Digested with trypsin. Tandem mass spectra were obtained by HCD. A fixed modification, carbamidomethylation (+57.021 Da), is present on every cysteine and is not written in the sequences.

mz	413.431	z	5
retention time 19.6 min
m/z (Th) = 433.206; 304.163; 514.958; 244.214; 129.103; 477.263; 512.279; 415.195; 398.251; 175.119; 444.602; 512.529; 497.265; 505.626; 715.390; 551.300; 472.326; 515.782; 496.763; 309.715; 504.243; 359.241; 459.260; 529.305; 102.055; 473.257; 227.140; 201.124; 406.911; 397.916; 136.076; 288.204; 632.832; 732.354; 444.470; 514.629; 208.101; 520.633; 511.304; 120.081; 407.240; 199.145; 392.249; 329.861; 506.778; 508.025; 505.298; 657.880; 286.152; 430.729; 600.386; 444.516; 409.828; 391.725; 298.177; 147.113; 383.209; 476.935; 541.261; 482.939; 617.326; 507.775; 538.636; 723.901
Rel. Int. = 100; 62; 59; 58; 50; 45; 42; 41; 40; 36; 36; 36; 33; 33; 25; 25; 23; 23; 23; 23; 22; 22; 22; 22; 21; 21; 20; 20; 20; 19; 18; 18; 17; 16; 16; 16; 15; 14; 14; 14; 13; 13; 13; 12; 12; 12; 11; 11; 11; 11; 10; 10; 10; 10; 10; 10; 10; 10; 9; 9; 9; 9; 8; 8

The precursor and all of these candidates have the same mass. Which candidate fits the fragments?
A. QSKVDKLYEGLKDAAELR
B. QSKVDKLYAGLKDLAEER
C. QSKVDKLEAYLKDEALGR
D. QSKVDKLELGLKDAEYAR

QSKVDKLYAGLKDLAEER, choice B. Compare the matched b and y ions: 4 for A, 13 for B, 2 for C and 2 for D.

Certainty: very high, 99%
Assignments: 102.06 -> Imm-E | 136.08 -> Imm-Y | 175.12 -> y1+ | 208.10 -> y3-H2O++ | 286.15 -> y2-H2O+ | 304.16 -> y2+ | 391.73 -> b7-NH3++ | 409.83 -> precursor-H2O^5 | 415.20 -> y3-H2O+ | 430.73 -> y7++ | 433.21 -> y3+ | 473.26 -> b8-NH3++ | 482.94 -> b13+++ | 504.24 -> y4+ | 506.78 -> y9-H2O++ | 515.78 -> y9++ | 520.63 -> b14+++ | 541.26 -> b5-NH3+ | 551.30 -> y10++ | 617.33 -> y5+ | 632.83 -> y11++ | 657.88 -> b12-NH3++ | 715.39 -> b13-NH3++ | 723.90 -> b13++ | 732.35 -> y6+